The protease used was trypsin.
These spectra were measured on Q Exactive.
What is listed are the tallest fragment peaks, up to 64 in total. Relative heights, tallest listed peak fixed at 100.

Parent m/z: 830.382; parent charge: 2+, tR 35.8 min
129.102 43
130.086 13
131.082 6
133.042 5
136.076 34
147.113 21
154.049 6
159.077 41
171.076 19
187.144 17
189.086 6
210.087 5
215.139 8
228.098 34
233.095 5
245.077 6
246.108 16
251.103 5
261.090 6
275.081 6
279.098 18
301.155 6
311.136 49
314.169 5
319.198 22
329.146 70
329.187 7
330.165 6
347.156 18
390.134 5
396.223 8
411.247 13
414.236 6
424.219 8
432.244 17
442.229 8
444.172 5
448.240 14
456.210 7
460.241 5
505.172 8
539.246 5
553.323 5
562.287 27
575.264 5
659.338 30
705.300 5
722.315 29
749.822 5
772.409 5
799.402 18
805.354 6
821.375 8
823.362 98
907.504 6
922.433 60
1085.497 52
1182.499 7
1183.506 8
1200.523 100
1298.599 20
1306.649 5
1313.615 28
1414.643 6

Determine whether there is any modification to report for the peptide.
Yes, the peptide has carbamidomethylation on C10.

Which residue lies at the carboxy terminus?
The residue is lysine (K).

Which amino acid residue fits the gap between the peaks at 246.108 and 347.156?
The gap amounts to 101.048; the matching residue is threonine (T) at residue mass 101.048.

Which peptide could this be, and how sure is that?
TGSTIDYVTC[Carbamidomethyl]NETAK [0.99]

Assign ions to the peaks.
147.113 is y1 | 319.198 is y3 | 448.240 is y4 | 562.287 is y5 | 722.315 is y6 | 823.362 is y7 | 922.433 is y8 | 1085.497 is y9 | 1200.523 is y10 | 1313.615 is y11 | 1414.643 is y12 | 159.077 is b2 | 246.108 is b3 | 347.156 is b4 | 460.241 is b5 | 575.264 is b6 | 129.102 is y1-H2O | 130.086 is y1-NH3 | 805.354 is y7-H2O | 1182.499 is y10-H2O | 1183.506 is y10-NH3 | 228.098 is b3-H2O | 329.146 is b4-H2O | 442.229 is b5-H2O | 131.082 is a2 | 432.244 is a5 | 821.375 is prec-H2O²⁺ | 171.076 is internal-ST-H2O | 187.144 is internal-TI-CO | 189.086 is internal-ST | 215.139 is internal-TI | 251.103 is internal-DY-CO | 275.081 is internal-C[Carbamidomethyl]N | 279.098 is internal-DY | 330.165 is internal-TID | 505.172 is internal-TC[Carbamidomethyl]NE | 133.042 is immonium C(cam) | 136.076 is immonium Y

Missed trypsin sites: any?
None present.

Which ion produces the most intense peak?
The signal at m/z 1200.523 is annotated y10: the last 10 residues (DYVTCNETAK), charge 1+.

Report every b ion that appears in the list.
b2, b3, b4, b5 and b6.

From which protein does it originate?
Eukaryotic translation initiation factor 3 subunit D (PANT1444_LOCUS5064, A0A7S0E7X4), residues 310 to 324.